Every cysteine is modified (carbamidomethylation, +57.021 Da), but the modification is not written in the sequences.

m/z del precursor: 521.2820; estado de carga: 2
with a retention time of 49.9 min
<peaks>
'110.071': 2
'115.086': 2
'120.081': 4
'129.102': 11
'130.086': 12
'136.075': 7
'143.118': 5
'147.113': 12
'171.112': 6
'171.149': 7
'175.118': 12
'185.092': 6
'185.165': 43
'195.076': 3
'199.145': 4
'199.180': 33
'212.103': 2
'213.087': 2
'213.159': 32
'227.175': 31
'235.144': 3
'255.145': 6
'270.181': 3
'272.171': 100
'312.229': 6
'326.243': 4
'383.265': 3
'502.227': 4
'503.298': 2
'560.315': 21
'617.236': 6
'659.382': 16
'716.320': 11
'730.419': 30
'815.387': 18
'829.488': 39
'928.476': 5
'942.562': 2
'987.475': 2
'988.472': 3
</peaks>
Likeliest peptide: ILVVDDDPR 0.99
PTMs: none; Calculated mass: 1040.5502 Da; Precursor mass error: -0.7 ppm; Bond coverage: 6 of 8; Observed mass: 1040.549 Da; Stretches of unproven order: V4-D5
Fragment ions: 171.149 [int(VV-CO)], 175.118 [y1], 185.092 [int(DP-CO)], 199.145 [int(VV)], 199.180 [a2], 213.087 [int(DP)], 227.175 [b2], 255.145 [y2-NH3], 272.171 [y2], 326.243 [b3], 502.227 [y4], 716.320 [y6], 815.387 [y7], 928.476 [y8]
Probably mixed in: VIVAVGQTVR, 2+, precursor 521.32. Ions: 213.159 [b2], 312.229 [b3], 383.265 [b4], 560.315 [y5], 659.382 [y6], 730.419 [y7], 829.488 [y8]

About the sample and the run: The biological material was derived from Cupriavidus metallidurans CH34. Experimental condition: medium: Tris-buffered mineral salt medium with sodium gluconate. For digestion, trypsin was used. Fragmentation: HCD; instrument: Orbitrap Exploris 480.